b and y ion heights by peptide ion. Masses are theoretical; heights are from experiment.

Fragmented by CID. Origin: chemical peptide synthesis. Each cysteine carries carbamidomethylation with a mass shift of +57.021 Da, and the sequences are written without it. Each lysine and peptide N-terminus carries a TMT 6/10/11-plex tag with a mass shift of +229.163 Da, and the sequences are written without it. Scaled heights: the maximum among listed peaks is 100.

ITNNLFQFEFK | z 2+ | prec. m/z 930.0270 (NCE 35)
343.254 / 34 = b1
376.276 / 44 = y1
444.302 / 19 = b2
523.344 / 96 = y2
558.345 / 24 = b3
651.358 / 2 = y8++
652.387 / 48 = y3
672.388 / 77 = b4
708.380 / 3 = y9++
758.904 / 10 = y10++
785.472 / 87 = b5
799.455 / 86 = y4
932.540 / 29 = b6
1060.599 / 66 = b7
1074.582 / 100 = y6
1187.666 / 37 = y7
1207.667 / 32 = b8
1301.709 / 27 = y8
1336.710 / 66 = b9
1415.752 / 24 = y9
1483.778 / 25 = b10
1516.800 / 74 = y10

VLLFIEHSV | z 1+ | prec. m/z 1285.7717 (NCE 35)
442.323 / 9 = b2
555.407 / 23 = b3
702.475 / 41 = b4
731.372 / 3 = y6
815.559 / 52 = b5
844.456 / 4 = y7
944.602 / 100 = b6
957.540 / 9 = y8
1081.661 / 74 = b7
1168.693 / 63 = b8

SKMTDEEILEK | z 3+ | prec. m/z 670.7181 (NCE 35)
317.202 / 1 = b1
337.734 / 2 = b2++
376.276 / 46 = y1
403.254 / 4 = b3++
453.778 / 4 = b4++
505.318 / 36 = y2
511.291 / 100 = b5++
575.813 / 26 = b6++
618.402 / 54 = y3
640.334 / 69 = b7++
674.460 / 2 = b2
696.876 / 63 = b8++
731.486 / 19 = y4
753.418 / 35 = b9++
817.939 / 32 = b10++
847.476 / 4 = y10++
860.529 / 10 = y5
989.572 / 29 = y6
1021.575 / 2 = b5
1104.599 / 2 = y7
1205.646 / 1 = y8
1279.660 / 4 = b7

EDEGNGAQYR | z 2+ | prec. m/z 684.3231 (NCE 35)
338.182 / 5 = y2
359.213 / 17 = b1
383.186 / 1 = y7++
466.241 / 2 = y3
474.240 / 100 = b2
505.220 / 3 = y9++
537.278 / 5 = y4
594.299 / 14 = y5
603.282 / 39 = b3
660.304 / 10 = b4
708.342 / 2 = y6
765.364 / 50 = y7
774.347 / 16 = b5
831.368 / 14 = b6
894.406 / 92 = y8
902.405 / 33 = b7
1009.433 / 27 = y9
1030.464 / 32 = b8
1193.527 / 19 = b9

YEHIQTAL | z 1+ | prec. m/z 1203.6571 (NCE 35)
393.234 / 5 = b1
522.276 / 24 = b2
659.335 / 72 = b3
682.388 / 9 = y6
772.419 / 84 = b4
811.431 / 5 = y7
900.478 / 79 = b5
1001.525 / 46 = b6
1072.562 / 100 = b7

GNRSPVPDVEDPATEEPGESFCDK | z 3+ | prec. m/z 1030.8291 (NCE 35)
371.214 / 4 = b5++
376.276 / 11 = y1
420.748 / 7 = b6++
491.303 / 15 = y2
526.788 / 76 = b8++
576.322 / 7 = b9++
584.779 / 24 = y8++
640.843 / 17 = b10++
644.368 / 4 = b4
649.300 / 4 = y9++
651.333 / 11 = y3
698.357 / 100 = b11++
782.402 / 7 = b13++
798.402 / 9 = y4
832.926 / 6 = b14++
840.489 / 22 = b6
848.390 / 9 = y13++
885.434 / 20 = y5
897.447 / 26 = b15++
961.968 / 94 = b16++
1010.495 / 2 = b17++
1014.476 / 4 = y6
1052.569 / 7 = b8
1071.498 / 6 = y7
1103.527 / 13 = b19++
1125.999 / 7 = y18++
1147.043 / 4 = b20++
1151.637 / 4 = b9
1168.551 / 70 = y8
1220.577 / 4 = b21++
1267.576 / 2 = y21++
1280.680 / 13 = b10
1297.593 / 15 = y9
1300.592 / 4 = b22++
1358.106 / 24 = b23++
1395.707 / 33 = b11
1426.636 / 7 = y10
1527.683 / 6 = y11
1695.773 / 69 = y13
1793.887 / 2 = b15
1922.929 / 7 = b16

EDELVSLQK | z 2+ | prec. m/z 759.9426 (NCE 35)
359.213 / 19 = b1
376.276 / 45 = y1
402.263 / 4 = y5++
458.805 / 1 = y6++
474.240 / 83 = b2
504.334 / 32 = y2
603.282 / 75 = b3
617.418 / 26 = y3
704.450 / 100 = y4
716.366 / 62 = b4
803.519 / 42 = y5
815.435 / 67 = b5
902.467 / 24 = b6
916.603 / 37 = y6
1015.551 / 14 = b7
1045.646 / 66 = y7
1143.609 / 27 = b8
1160.672 / 24 = y8

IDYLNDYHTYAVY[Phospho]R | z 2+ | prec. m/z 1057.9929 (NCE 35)
343.254 / 7 = b1
418.149 / 8 = y2
458.281 / 52 = b2
517.217 / 19 = y3
588.254 / 28 = y4
621.345 / 18 = b3
632.314 / 2 = b8++
634.261 / 2 = y9++
734.429 / 19 = b4
747.824 / 7 = y11++
751.317 / 14 = y5
799.888 / 8 = b11++
829.356 / 5 = y12++
848.472 / 11 = b5
849.422 / 16 = b12++
852.365 / 20 = y6
886.869 / 3 = y13++
963.498 / 100 = b6
970.937 / 13 = b13++
989.424 / 31 = y7
1126.562 / 14 = b7
1152.487 / 77 = y8
1263.621 / 13 = b8
1267.514 / 10 = y9
1364.668 / 12 = b9
1381.557 / 10 = y10
1494.641 / 4 = y11
1527.732 / 20 = b10
1598.769 / 4 = b11
1657.705 / 28 = y12
1697.837 / 8 = b12
1772.732 / 4 = y13
1940.867 / 7 = b13

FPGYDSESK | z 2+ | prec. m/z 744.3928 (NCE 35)
376.276 / 6 = y1
377.239 / 36 = b1
463.308 / 16 = y2
531.313 / 1 = b3
556.277 / 15 = y8++
592.350 / 2 = y3
679.382 / 40 = y4
694.376 / 5 = b4
794.409 / 6 = y5
809.403 / 33 = b5
896.435 / 1 = b6
957.473 / 4 = y6
1014.494 / 4 = y7
1025.478 / 10 = b7
1111.547 / 100 = y8
1112.510 / 23 = b8

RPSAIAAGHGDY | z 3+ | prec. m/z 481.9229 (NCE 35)
182.081 / 33 = y1
377.742 / 33 = b5++
413.261 / 56 = b6++
448.779 / 78 = b7++
545.820 / 100 = b9++
574.330 / 44 = b10++
631.844 / 22 = b11++
641.393 / 11 = b4
953.573 / 22 = b8

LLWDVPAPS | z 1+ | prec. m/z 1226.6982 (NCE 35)
456.338 / 6 = b2
642.418 / 6 = b3
757.445 / 95 = b4
856.513 / 100 = b5
884.451 / 1 = y8
953.566 / 5 = b6
1024.603 / 33 = b7
1121.656 / 1 = b8